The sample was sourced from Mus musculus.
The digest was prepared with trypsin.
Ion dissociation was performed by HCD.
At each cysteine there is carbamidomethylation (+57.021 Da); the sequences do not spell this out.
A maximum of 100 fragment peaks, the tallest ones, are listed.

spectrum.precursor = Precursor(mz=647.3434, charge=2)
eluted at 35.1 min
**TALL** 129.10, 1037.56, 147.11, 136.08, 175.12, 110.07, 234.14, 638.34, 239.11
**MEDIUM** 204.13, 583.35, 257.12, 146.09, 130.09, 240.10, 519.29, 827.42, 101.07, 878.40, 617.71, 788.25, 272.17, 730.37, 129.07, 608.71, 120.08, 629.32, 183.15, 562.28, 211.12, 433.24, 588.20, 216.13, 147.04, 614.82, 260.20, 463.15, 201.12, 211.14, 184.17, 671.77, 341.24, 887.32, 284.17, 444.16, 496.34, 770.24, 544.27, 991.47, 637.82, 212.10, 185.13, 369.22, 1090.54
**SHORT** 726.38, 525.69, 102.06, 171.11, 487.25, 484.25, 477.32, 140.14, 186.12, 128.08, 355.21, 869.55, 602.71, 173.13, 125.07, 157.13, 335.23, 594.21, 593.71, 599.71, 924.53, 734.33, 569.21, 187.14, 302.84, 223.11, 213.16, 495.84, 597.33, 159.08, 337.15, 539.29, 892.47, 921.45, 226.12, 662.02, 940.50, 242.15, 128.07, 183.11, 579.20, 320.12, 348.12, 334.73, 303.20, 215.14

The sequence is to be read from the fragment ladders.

The precursor sits at m/z 647.3434 with charge 2+, so the neutral mass is 1292.672 Da.

Series: y; read from: C-terminus; start: water plus a proton (19.018):
y1 147.11: +128.09 = K
y2 284.17: +137.06 = H
y3 355.21: +71.04 = A
y4 484.25: +129.04 = E
y5 597.33: +113.08 = L/I
y6 726.38: +129.05 = E
y7 827.42: +101.04 = T
y8 940.50: +113.08 = L/I
y9 1037.56: +97.06 = P
Remaining mass between the last y ion and MH+: 256.12 = a gap consistent with Q + Q

Reading, N- to C-terminus: <256.12>PLTELEAHK (unresolved stretches are given as masses). I and L are not distinguished.

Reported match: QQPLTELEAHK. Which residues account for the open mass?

QQ weighs 256.117, for the gap of 256.12.
Its calculated mass is 1292.672 Da, and the precursor gives 1292.672.

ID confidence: 0.99
Matched peaks:
101.07 → a1
102.06 → Imm-E
110.07 → Imm-H
129.10 → y1-H2O
130.09 → y1-NH3
147.11 → y1
239.11 → b2-H2O
240.10 → b2-NH3
257.12 → b2
284.17 → y2
337.15 → b3-NH3
355.21 → y3
484.25 → y4
519.29 → y9++
597.33 → y5
638.34 → precursor-H2O++
726.38 → y6
827.42 → y7
921.45 → b8-H2O
940.50 → y8
1037.56 → y9